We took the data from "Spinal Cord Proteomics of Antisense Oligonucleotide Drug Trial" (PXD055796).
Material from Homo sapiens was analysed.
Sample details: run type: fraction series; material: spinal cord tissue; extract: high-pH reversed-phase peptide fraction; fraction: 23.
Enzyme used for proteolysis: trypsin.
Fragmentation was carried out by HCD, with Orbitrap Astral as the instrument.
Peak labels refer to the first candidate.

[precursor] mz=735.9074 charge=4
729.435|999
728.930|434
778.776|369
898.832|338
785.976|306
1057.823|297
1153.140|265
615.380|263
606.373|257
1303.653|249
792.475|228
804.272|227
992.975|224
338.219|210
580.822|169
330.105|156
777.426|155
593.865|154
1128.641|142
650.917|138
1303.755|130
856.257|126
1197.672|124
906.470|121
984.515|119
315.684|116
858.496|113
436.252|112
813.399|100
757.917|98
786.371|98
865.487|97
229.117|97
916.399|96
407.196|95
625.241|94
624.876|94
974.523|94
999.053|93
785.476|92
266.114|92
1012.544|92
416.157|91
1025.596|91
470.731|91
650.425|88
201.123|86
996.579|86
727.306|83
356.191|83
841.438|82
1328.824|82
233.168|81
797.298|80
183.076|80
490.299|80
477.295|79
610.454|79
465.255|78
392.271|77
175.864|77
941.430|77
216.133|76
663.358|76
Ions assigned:
m/z 729.435: b7^2
m/z 785.976: b8^2
m/z 615.380: b5^2
m/z 606.373: b5-H2O^2
m/z 777.426: y7-CH4SO
m/z 906.470: y8-CH4SO
m/z 1328.824: b6
ID: [TMTpro]-FK[TMTpro]PFTVEIVDSVEAYATM[Oxidation]LR 0.90
Modified residues: a TMTpro tag on the N-terminus, a TMTpro tag on K2 and oxidation on M18
Theoretical neutral mass: 2939.5964 Da
Explained intensity: 23%
Backbone bonds with an ion: 4 of 19
Protein match: Phosphoglucomutase-1 (PGM1, P36871)
Measured neutral mass: 2939.600 Da